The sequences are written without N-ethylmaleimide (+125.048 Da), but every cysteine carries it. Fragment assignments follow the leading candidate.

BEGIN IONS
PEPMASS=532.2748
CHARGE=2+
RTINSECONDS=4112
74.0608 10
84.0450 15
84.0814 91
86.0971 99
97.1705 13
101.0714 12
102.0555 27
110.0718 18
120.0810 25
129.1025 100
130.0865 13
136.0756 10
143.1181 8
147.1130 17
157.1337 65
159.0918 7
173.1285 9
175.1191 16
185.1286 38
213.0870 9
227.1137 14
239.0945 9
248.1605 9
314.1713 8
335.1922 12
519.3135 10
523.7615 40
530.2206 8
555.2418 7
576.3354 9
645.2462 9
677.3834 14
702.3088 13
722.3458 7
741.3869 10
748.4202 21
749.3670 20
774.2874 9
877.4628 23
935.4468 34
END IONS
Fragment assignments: 147.1130 is y1+ | 248.1605 is y2+ | 335.1922 is y3+ | 519.3135 is y5+ | 749.3670 is y7+ | 935.4468 is y8+ | 129.1025 is y1-H2O+ | 130.0865 is y1-NH3+ | 523.7615 is prec-NH3++ | 74.0608 is immonium T | 84.0814 is immonium K-NH3 | 86.0971 is immonium L/I | 159.0918 is immonium W
Hits:
1. KWDDALSTK (secure, 99%)
Mods: none | Elemental formula: C47H74N12O16 | Order not fixed by the main ion series: A5-L6
Probably mixed in: ALEATATGSLK, 2+, precursor 531.30. Ions: 185.1286 is b2+ | 314.1713 is b3+ | 576.3354 is y6+ | 677.3834 is y7+ | 748.4202 is y8+ | 877.4628 is y9+

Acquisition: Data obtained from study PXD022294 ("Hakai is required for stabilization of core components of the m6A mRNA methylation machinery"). Species of origin: Drosophila melanogaster. Sample details: strain: S2R+; material: cells; genotype: control knockdown (lacZ dsRNA). Protein cleavage by trypsin. Run on Q Exactive Plus, fragmented with HCD.